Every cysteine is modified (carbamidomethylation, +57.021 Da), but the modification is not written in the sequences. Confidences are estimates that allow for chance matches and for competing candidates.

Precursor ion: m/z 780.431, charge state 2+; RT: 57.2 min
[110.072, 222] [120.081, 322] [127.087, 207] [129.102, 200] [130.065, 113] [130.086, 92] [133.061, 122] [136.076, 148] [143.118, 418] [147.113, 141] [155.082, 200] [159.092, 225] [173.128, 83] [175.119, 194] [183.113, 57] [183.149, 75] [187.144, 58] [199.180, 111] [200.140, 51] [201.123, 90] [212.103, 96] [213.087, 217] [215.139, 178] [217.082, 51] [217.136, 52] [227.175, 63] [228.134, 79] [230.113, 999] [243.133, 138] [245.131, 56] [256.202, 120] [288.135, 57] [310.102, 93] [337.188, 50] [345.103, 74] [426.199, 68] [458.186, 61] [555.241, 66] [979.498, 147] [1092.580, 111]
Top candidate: GPLSLLAQSQNLYR
Certainty: 0.90
Modified residues: none; Formula: C69H114N20O21; Monoisotopic mass: 1558.8467 Da; Matched intensity: 18%; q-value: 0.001; Measured neutral mass: 1558.847 Da; Order not shown by the fragments: G1-P2, L3-L5, A7-Y13
Peak annotations: a2 = 127.09, Imm-Y = 136.08, b2 = 155.08, y1 = 175.12, b4-H2O = 337.19, y8 = 979.50, y9 = 1092.58

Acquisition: Enzyme: trypsin. The spectra were recorded with HCD fragmentation.